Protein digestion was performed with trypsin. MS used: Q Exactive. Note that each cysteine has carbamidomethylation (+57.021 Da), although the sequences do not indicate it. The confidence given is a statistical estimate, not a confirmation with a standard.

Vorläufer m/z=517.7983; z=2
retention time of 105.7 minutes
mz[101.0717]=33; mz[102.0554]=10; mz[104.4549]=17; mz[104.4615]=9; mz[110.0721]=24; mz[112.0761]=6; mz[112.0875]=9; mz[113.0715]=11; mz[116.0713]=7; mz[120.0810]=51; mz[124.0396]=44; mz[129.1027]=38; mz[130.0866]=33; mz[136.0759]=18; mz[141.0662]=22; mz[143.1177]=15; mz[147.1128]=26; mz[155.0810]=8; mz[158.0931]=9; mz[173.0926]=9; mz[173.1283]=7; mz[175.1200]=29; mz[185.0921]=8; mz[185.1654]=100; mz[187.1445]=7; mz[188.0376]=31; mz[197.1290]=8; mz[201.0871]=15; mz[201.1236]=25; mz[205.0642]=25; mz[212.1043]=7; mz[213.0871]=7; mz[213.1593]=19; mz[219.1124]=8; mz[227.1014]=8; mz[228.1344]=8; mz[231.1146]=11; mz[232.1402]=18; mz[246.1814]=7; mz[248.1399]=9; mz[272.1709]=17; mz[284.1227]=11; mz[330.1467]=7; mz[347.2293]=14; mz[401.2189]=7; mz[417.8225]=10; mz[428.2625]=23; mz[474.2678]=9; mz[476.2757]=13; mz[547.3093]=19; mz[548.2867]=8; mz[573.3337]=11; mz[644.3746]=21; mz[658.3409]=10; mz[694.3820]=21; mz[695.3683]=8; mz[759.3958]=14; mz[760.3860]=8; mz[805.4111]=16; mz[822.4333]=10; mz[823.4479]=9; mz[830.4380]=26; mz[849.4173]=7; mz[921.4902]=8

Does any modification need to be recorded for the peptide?
Negative.

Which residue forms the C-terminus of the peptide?
K (lysine).

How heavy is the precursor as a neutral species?
The calculation (m/z − 1.00728) × 2 returns 1033.582 Da.

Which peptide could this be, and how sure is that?
LVQFAETVK
Estimated probability: 99%

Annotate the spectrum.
{"imm Q": 101.0717, "imm E": 102.0554, "imm F": 120.0810, "y1-H2O": 129.1027, "y1-NH3": 130.0866, "y1": 147.1128, "a2": 185.1654, "b2": 213.1593, "y2": 246.1814, "y3": 347.2293, "y4": 476.2757, "y5": 547.3093, "y6": 694.3820, "y7-NH3": 805.4111, "y7": 822.4333, "y8": 921.4902}

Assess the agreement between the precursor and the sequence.
That is an error of +1.2 ppm, since the calculated m/z is 517.7977.

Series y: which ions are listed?
y1, y2, y3, y4, y5, y6, y7 and y8.

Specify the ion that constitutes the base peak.
It is a2 at m/z 185.1654: the first 2 residues (LV), charge 1+, minus CO.